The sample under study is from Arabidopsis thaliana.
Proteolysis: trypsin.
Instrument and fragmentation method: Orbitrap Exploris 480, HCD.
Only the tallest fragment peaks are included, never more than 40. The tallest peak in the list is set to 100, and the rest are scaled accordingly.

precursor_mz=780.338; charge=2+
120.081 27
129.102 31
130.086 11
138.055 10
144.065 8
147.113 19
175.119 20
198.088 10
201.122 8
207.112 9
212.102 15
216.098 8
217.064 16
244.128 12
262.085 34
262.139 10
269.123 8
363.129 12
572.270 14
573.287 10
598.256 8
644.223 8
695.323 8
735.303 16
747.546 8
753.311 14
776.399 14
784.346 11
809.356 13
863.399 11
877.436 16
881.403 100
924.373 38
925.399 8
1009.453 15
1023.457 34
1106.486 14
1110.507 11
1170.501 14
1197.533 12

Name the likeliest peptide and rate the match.
#1 M[+15.9949]NTSTGAPPDYFDK - firm, 99%

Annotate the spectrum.
- immonium F, 120.081
- y1-18, 129.102
- y1-17, 130.086
- y1, 147.113
- b2-64, 198.088
- internal NT, 216.098
- y2-18, 244.128
- b2, 262.085
- y2, 262.139
- b3, 363.129
- y4, 572.270
- y6, 784.346
- y7-18, 863.399
- y7, 881.403
- y9, 1009.453
- y10, 1110.507
- y11, 1197.533

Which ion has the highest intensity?
The peak at m/z 881.403 is the ion y7, which here means the last 7 residues (PPDYFDK), charge 1+.

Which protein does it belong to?
4-alpha-glucanotransferase DPE2 (DPE2, Q8RXD9), residues 510 to 523 (shared; other genes: 4).

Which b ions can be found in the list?
b2 and b3.